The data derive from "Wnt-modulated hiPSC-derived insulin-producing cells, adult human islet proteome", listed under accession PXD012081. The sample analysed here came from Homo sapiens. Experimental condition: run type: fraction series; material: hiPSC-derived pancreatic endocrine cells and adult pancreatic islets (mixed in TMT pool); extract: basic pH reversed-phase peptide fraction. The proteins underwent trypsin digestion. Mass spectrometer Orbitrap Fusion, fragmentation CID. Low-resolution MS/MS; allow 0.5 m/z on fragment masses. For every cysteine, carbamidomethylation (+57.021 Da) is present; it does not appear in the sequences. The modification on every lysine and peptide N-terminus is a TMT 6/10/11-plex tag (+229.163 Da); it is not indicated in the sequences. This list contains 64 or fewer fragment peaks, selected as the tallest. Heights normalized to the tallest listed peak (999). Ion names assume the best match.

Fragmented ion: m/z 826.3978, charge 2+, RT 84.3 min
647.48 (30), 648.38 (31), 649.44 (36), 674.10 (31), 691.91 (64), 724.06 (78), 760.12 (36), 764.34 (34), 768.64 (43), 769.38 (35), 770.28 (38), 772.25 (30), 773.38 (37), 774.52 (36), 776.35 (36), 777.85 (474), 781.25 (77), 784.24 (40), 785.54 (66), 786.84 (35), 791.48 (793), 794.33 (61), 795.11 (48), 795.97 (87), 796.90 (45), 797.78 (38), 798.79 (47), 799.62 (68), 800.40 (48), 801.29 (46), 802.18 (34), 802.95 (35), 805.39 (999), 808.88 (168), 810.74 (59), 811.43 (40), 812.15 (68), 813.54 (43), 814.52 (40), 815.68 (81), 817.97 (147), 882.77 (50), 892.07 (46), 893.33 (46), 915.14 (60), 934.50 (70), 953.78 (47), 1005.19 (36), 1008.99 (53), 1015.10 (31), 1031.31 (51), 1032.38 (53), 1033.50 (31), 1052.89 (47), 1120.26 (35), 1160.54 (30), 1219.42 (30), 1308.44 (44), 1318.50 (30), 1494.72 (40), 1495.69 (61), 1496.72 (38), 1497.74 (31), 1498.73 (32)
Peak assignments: no assignments
Sequence: DCSNWINVVCR
Assignment confidence: low, 60%